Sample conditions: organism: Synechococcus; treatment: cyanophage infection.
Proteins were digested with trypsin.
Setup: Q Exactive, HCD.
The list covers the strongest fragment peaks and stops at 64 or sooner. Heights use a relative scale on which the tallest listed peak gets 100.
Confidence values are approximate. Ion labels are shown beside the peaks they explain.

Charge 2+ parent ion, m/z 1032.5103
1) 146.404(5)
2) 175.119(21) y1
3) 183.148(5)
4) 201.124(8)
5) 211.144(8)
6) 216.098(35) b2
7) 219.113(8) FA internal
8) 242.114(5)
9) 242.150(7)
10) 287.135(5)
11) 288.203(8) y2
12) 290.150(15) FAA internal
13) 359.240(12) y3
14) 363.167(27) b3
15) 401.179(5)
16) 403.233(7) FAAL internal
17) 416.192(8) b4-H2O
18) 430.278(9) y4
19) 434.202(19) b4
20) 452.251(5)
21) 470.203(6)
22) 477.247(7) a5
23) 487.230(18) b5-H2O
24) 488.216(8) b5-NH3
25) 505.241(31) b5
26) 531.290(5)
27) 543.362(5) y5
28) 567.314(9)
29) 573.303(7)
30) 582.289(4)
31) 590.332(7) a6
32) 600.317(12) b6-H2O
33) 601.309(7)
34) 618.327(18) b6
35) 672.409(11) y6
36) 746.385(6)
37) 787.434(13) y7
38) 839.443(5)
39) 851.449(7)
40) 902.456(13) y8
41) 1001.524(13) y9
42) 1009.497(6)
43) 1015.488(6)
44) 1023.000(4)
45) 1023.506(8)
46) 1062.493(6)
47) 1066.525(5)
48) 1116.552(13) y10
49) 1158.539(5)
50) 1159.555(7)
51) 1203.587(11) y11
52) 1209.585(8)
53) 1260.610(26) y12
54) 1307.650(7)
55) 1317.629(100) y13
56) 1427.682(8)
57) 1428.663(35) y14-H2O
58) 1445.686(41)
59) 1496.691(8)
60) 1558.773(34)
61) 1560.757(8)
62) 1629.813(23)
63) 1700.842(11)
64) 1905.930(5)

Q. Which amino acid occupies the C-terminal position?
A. Arginine (R).

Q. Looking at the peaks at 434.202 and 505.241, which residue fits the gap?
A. The observed gap, 71.039, agrees with the residue mass of alanine (A), 71.037.

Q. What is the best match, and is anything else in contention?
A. SQFAALEGGSDVDDELAALR
Estimated probability: 90%
Runners-up: none in contention

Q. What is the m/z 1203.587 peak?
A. At m/z 1203.587 the ion is y11, which denotes the last 11 residues (SDVDDELAALR), charge 1+.

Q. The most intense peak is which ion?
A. m/z: 1317.629 | Ion: y13 | Description: the last 13 residues (GGSDVDDELAALR), charge 1+

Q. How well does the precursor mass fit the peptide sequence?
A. theoretical_mz=1032.4976; error=+12.3 ppm.

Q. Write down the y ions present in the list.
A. y1, y2, y3, y4, y5, y6, y7, y8, y9, y10, y11, y12 and y13.